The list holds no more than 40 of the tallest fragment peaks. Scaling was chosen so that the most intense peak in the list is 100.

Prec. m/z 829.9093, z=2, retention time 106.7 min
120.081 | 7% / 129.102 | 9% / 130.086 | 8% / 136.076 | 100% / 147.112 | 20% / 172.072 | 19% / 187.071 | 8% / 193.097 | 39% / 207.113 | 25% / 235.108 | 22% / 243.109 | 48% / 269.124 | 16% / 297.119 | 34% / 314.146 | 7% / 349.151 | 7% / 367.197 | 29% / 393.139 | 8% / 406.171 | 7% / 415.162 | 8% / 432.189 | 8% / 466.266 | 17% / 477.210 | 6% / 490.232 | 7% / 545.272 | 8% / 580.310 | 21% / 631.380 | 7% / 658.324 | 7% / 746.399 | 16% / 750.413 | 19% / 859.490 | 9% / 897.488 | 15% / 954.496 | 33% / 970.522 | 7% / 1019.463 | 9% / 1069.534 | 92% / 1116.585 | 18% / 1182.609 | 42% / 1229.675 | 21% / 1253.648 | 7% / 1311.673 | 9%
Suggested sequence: YANGALN(deam)GFGLNVGYK (confidence 0.99)
Modifications: deamidation on N7; Explained intensity: 70%; Backbone bonds with an ion: 12 of 15; Measured neutral mass: 1657.804 Da; Stretches of unproven order: Y1-A2, G10-L11, G14-Y15
Explained peaks:
120.081 | 7% [imm(F)] / 129.102 | 9% [y1-H2O] / 130.086 | 8% [y1-NH3] / 136.076 | 100% [imm(Y)] / 147.112 | 20% [y1] / 172.072 | 19% [internal-NG] / 187.071 | 8% [?] / 193.097 | 39% [?] / 207.113 | 25% [a2] / 235.108 | 22% [b2] / 243.109 | 48% [internal-ANG] / 269.124 | 16% [?] / 297.119 | 34% [?] / 314.146 | 7% [internal-ANGA] / 349.151 | 7% [b3] / 367.197 | 29% [y3] / 393.139 | 8% [?] / 406.171 | 7% [b4] / 415.162 | 8% [?] / 432.189 | 8% [?] / 466.266 | 17% [y4] / 477.210 | 6% [b5] / 490.232 | 7% [?] / 545.272 | 8% [?] / 580.310 | 21% [y5] / 631.380 | 7% [?] / 658.324 | 7% [?] / 746.399 | 16% [?] / 750.413 | 19% [y7] / 859.490 | 9% [?] / 897.488 | 15% [y8] / 954.496 | 33% [y9] / 970.522 | 7% [?] / 1019.463 | 9% [?] / 1069.534 | 92% [y10] / 1116.585 | 18% [?] / 1182.609 | 42% [y11] / 1229.675 | 21% [?] / 1253.648 | 7% [y12] / 1311.673 | 9% [?]

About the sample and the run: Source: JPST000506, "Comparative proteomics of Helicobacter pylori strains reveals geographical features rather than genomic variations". Peptides were produced with trypsin as the protease.